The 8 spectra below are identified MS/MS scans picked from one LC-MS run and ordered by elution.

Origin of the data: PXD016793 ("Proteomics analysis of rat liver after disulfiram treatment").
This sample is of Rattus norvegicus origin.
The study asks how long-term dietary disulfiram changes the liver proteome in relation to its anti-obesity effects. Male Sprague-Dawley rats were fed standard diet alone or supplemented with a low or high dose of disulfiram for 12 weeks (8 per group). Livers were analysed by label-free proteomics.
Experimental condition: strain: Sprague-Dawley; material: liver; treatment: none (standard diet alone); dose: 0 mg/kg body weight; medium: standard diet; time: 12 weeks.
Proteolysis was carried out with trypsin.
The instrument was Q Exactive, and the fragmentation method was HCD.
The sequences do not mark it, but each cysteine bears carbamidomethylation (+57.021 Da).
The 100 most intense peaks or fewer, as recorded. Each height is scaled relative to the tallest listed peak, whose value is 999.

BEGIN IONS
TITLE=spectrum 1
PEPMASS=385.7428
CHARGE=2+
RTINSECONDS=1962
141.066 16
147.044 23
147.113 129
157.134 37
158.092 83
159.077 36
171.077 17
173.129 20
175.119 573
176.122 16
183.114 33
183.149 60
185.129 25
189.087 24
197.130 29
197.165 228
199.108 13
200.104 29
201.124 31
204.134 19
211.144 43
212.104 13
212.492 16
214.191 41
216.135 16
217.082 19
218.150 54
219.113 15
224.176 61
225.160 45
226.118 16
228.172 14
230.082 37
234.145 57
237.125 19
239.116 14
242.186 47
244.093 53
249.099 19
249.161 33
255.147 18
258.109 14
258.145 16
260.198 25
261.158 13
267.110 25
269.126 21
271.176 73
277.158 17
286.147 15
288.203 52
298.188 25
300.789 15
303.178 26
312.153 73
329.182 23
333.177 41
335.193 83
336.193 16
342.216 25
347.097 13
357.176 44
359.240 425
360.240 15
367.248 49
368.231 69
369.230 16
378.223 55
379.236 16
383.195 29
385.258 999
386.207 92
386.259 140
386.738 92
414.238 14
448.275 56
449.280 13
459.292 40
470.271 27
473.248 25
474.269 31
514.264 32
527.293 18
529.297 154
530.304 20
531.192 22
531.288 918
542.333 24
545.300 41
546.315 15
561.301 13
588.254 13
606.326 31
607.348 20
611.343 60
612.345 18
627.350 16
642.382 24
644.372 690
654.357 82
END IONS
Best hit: KLPVDAK
Posterior probability: 0.90
Chemical formula: C35H63N9O10
Bonds covered: 5 of 6
Precursor neutral mass: 769.471 Da
What each peak is:
  147.113 y1
  218.150 y2
  333.177 y3
  529.297 y5
  642.382 y6
  242.186 b2
  201.124 y2-NH3
  414.238 y4-H2O
  224.176 b2-H2O
  225.160 b2-NH3
  211.144 b4-NH3 2+
  607.348 b6-NH3
  214.191 a2
  530.304 y5 M+1

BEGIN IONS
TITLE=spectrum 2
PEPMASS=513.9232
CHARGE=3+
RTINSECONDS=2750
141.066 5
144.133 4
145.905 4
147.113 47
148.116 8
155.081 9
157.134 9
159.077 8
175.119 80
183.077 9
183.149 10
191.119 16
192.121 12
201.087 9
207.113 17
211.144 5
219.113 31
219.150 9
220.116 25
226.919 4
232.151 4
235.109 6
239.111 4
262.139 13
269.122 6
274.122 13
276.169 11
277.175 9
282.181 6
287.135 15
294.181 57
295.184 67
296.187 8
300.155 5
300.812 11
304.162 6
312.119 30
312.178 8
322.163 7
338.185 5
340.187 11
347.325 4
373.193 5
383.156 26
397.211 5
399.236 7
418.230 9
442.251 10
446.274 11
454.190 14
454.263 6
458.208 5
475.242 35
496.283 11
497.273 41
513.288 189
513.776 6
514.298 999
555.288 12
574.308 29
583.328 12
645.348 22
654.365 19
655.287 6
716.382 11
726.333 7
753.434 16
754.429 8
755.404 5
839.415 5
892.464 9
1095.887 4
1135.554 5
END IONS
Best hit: ASFVNEHTVHGVDK
Posterior probability: 0.90
Chemical formula: C67H102N20O22
Bonds covered: 9 of 13
Protein match: Thioredoxin reductase 2, mitochondrial (Txnrd2, Q9Z0J5)
Organism: Rattus norvegicus
Precursor neutral mass: 1538.748 Da
What each peak is:
  147.113 y1
  262.139 y2
  418.230 y4
  555.288 y5
  654.365 y6
  755.404 y7
  892.464 y8
  1135.554 y10
  159.077 b2
  141.066 b2-H2O
  148.116 y1 M+1
Likely interfering peptide: LCVAHGITR, 2+, precursor 513.78. Ions: y1 175.119, b2 274.122, b3 373.193, y4 446.274, y5 583.328, y7 753.434

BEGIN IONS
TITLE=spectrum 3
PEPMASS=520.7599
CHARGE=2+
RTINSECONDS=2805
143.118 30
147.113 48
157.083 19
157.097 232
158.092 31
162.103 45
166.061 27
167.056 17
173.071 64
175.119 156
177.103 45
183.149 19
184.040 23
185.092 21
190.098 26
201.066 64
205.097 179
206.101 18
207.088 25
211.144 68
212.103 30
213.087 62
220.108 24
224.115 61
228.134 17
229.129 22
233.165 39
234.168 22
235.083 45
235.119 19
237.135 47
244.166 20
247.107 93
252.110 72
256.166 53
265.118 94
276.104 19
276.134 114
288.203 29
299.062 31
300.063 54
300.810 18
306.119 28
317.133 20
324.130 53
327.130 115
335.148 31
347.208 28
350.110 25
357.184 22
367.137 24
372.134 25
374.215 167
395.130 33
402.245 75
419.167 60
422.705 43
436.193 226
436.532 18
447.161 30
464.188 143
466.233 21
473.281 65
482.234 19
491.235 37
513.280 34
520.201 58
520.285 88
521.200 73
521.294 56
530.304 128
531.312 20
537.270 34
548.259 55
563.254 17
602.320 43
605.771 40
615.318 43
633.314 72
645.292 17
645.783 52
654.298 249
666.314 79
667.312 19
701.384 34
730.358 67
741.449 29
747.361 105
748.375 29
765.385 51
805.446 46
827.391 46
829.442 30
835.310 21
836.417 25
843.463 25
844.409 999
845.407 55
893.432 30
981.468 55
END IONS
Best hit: FGAVEATM(+15.99)AK
Posterior probability: 0.90
Chemical formula: C45H73N11O15S
Bonds covered: 7 of 9
Precursor neutral mass: 1039.505 Da
What each peak is:
  147.113 y1
  466.233 y4
  537.270 y5
  666.314 y6
  765.385 y7
  836.417 y8
  893.432 y9
  205.097 b2
  276.134 b3
  701.384 y7-CH4SO
  829.442 y9-CH4SO
  177.103 a2
  206.101 b2 M+1
  667.312 y6 M+1

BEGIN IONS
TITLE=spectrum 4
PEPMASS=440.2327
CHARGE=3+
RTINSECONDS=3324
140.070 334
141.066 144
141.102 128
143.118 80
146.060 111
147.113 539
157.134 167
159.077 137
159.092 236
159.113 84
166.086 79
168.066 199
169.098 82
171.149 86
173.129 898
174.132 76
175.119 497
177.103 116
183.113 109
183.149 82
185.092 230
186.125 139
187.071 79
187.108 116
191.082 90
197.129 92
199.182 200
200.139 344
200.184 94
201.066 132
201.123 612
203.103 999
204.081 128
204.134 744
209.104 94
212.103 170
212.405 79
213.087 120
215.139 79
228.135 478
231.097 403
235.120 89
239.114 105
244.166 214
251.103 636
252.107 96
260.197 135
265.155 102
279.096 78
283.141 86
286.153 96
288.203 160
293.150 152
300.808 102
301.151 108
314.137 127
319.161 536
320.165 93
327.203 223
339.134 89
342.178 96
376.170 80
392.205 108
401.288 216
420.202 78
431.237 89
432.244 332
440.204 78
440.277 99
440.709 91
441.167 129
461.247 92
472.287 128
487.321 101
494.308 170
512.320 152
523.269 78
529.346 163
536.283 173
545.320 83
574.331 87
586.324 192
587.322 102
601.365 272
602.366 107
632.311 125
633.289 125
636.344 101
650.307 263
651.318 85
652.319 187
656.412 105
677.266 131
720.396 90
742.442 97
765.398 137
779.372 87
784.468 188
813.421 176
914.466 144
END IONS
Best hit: HTHEGDLQLLR
Posterior probability: 0.90
Chemical formula: C56H91N19O18
Bonds covered: 7 of 10
Protein match: Granzyme A (Gzma, Q8CJF4)
Organism: Rattus norvegicus
Precursor neutral mass: 1317.676 Da
What each peak is:
  175.119 y1
  288.203 y2
  401.288 y3
  529.346 y4
  239.114 b2
  376.170 b3
  677.266 b6
  339.134 b6 2+
  512.320 y4-NH3

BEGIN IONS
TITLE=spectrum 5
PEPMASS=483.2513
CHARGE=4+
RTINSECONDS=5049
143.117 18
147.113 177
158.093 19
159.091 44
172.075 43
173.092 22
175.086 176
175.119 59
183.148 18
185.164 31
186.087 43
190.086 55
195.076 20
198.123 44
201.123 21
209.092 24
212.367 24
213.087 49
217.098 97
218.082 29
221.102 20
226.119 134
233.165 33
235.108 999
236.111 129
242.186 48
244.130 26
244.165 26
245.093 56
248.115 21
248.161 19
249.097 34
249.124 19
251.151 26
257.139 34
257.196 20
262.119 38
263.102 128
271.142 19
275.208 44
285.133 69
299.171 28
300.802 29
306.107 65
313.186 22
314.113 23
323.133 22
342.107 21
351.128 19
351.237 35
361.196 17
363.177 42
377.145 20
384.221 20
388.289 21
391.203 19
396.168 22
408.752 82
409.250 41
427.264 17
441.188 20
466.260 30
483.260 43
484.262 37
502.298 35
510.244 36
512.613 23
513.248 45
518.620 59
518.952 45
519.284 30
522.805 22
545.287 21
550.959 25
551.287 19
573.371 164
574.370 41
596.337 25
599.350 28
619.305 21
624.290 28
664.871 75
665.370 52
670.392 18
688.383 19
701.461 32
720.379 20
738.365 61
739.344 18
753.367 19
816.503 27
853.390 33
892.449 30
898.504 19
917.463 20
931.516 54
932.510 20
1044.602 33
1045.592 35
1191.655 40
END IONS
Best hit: DFNPQHFLDDKGQLKK
Posterior probability: 0.99
Chemical formula: C87H132N24O26
Bonds covered: 12 of 15
Protein match: Cytochrome P450 2A2 (Cyp2a2, P15149)
Organism: Rattus norvegicus
Precursor neutral mass: 1928.976 Da
What each peak is:
  147.113 y1
  275.208 y2
  388.289 y3
  573.371 y5
  701.461 y6
  351.237 y6 2+
  816.503 y7
  408.752 y7 2+
  931.516 y8
  466.260 y8 2+
  1044.602 y9
  522.805 y9 2+
  1191.655 y10
  596.337 y10 2+
  664.871 y11 2+
  518.620 y13 3+
  263.102 b2
  377.145 b3
  892.449 b15 2+
  257.196 y2-H2O
  720.379 y12-NH3 2+
  245.093 b2-H2O
  235.108 a2
  158.093 GQ-CO internal
  186.087 GQ internal
  198.123 PQ-CO internal
  226.119 PQ internal
  242.186 LK internal
  244.130 DK internal
  257.139 HF-CO internal
  262.119 FN internal
  285.133 HF internal
  299.171 GQL internal
  363.177 PQH internal
  427.264 KGQL internal
  510.244 PQHF internal
  513.248 HFLD internal
  236.111 a2 M+1
  409.250 y7 2+ M+1
  518.952 y13 3+ M+1
  519.284 y13 3+ M+2
  574.370 y5 M+1
  665.370 y11 2+ M+1

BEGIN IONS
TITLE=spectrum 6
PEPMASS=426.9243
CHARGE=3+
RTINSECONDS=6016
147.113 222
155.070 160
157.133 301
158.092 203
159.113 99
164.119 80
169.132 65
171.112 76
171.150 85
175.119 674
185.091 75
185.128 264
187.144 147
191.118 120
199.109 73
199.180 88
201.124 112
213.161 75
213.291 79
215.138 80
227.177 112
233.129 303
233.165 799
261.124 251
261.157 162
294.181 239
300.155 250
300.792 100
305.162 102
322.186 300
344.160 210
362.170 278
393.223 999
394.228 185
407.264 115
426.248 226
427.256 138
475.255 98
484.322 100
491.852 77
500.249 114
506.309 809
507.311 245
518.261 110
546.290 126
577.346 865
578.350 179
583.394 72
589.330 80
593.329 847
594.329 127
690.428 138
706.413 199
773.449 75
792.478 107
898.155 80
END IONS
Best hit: VKPYTLALAFR
Posterior probability: 0.99
Chemical formula: C62H99N15O14
Bonds covered: 6 of 10
Protein match: 5-formyltetrahydrofolate cyclo-ligase (Mthfs, A0ABK0LXC0)
Organism: Rattus norvegicus
Precursor neutral mass: 1277.751 Da
What each peak is:
  175.119 y1
  322.186 y2
  393.223 y3
  506.309 y4
  577.346 y5
  690.428 y6
  589.330 b5
  773.449 b7
  158.092 y1-NH3
  305.162 y2-NH3
  344.160 PYT-H2O internal
  362.170 PYT internal
  475.255 PYTL internal
  546.290 PYTLA internal
  394.228 y3 M+1
  507.311 y4 M+1
  578.350 y5 M+1

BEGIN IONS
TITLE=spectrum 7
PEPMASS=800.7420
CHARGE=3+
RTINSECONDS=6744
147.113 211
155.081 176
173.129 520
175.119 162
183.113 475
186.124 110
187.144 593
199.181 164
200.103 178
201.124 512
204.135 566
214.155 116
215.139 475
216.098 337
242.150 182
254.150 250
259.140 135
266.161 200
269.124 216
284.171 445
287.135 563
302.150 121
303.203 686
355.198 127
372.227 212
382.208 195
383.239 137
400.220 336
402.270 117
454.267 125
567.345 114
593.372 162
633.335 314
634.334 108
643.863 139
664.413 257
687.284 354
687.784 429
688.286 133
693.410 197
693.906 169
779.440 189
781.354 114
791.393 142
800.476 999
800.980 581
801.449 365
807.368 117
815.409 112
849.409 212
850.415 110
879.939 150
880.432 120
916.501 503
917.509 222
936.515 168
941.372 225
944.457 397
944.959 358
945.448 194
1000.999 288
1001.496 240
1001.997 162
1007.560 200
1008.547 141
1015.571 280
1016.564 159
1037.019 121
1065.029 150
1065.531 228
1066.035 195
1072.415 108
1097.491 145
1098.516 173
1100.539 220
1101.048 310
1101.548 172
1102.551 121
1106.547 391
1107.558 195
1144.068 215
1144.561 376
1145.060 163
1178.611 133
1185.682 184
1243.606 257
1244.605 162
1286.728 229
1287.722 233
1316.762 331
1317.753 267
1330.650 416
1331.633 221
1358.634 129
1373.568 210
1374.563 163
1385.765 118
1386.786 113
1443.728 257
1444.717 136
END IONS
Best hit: ISAGAIEESVLSHGTVTDCAVVGK
Posterior probability: 0.99
Chemical formula: C101H170N28O37S
Bonds covered: 17 of 23
Protein match: Acyl-CoA synthetase short-chain family member 3, mitochondrial (Acss3, A0A0G2K047)
Organism: Rattus norvegicus
Precursor neutral mass: 2399.204 Da
What each peak is:
  147.113 y1
  204.135 y2
  303.203 y3
  402.270 y4
  633.335 y6
  849.409 y8
  1106.547 y11
  1243.606 y12
  1330.650 y13
  1443.728 y14
  815.409 y16 2+
  879.939 y17 2+
  944.457 y18 2+
  1000.999 y19 2+
  1065.029 y21 2+
  1100.539 y22 2+
  1144.068 y23 2+
  201.124 b2
  400.220 b5
  186.124 y2-H2O
  183.113 b2-H2O
  254.150 b3-H2O
  382.208 b5-H2O
  173.129 a2
  200.103 AGA internal
  216.098 SAG internal
  242.150 GAI internal
  287.135 SAGA internal
  634.334 y6 M+1
  850.415 y8 M+1
  944.959 y18 2+ M+1
  1001.496 y19 2+ M+1
  1001.997 y19 2+ M+2
  1065.531 y21 2+ M+1
  1066.035 y21 2+ M+2
  1101.048 y22 2+ M+1
  1101.548 y22 2+ M+2
  1107.558 y11 M+1
  1144.561 y23 2+ M+1
  1145.060 y23 2+ M+2
  1244.605 y12 M+1

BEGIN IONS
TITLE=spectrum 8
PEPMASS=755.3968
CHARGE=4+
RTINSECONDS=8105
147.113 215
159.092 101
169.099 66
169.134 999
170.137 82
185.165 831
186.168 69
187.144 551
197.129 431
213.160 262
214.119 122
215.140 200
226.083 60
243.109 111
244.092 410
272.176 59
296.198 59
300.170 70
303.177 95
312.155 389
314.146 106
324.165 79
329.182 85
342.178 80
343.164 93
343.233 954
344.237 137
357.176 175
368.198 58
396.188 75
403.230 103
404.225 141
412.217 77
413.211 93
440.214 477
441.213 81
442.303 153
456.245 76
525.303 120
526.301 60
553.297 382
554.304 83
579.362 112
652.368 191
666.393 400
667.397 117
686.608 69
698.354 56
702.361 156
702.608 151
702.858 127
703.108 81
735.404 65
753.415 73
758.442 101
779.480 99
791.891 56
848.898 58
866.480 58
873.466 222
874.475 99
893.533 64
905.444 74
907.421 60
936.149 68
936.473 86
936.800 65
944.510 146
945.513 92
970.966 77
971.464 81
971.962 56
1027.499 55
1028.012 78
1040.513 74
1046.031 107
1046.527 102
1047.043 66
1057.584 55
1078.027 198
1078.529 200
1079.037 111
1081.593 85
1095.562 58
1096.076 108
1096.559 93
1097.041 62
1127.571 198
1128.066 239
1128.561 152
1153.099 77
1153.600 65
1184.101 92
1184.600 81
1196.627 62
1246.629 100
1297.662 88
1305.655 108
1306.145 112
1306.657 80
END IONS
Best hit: LVPVDQIVTLMLDHM(+15.99)TDTSNISHVPVK
Posterior probability: 0.99
Chemical formula: C132H220N34O42S2
Bonds covered: 19 of 26
Protein match: Triokinase/FMN cyclase (Tkfc, Q4KLZ6)
Organism: Rattus norvegicus
Precursor neutral mass: 3017.558 Da
What each peak is:
  147.113 y1
  343.233 y3
  442.303 y4
  579.362 y5
  666.393 y6
  779.480 y7
  893.533 y8
  1081.593 y10
  1196.627 y11
  1297.662 y12
  848.898 y15 2+
  905.444 y16 2+
  970.966 y17 2+
  1027.499 y18 2+
  1078.027 y19 2+
  1127.571 y20 2+
  1184.101 y21 2+
  1305.655 y23 2+
  936.149 y25 3+
  702.361 y25 4+
  213.160 b2
  652.368 b6
  1046.031 y19-CH4SO 2+
  1095.562 y20-CH4SO 2+
  185.165 a2
  296.198 VPV internal
  312.155 PVD internal
  324.165 SHV internal
  343.164 VDQ internal
  357.176 DQI internal
  440.214 PVDQ internal
  456.245 VDQI internal
  553.297 PVDQI internal
  186.168 a2 M+1
  344.237 y3 M+1
  441.213 PVDQ internal M+1
  554.304 PVDQI internal M+1
  667.397 y6 M+1
  702.608 y25 4+ M+1
  702.858 y25 4+ M+2
  703.108 y25 4+ M+3
  971.464 y17 2+ M+1
  971.962 y17 2+ M+2
  1046.527 y19-CH4SO 2+ M+1
  1078.529 y19 2+ M+1
  1079.037 y19 2+ M+2
  1128.066 y20 2+ M+1
  1128.561 y20 2+ M+2
  1184.600 y21 2+ M+1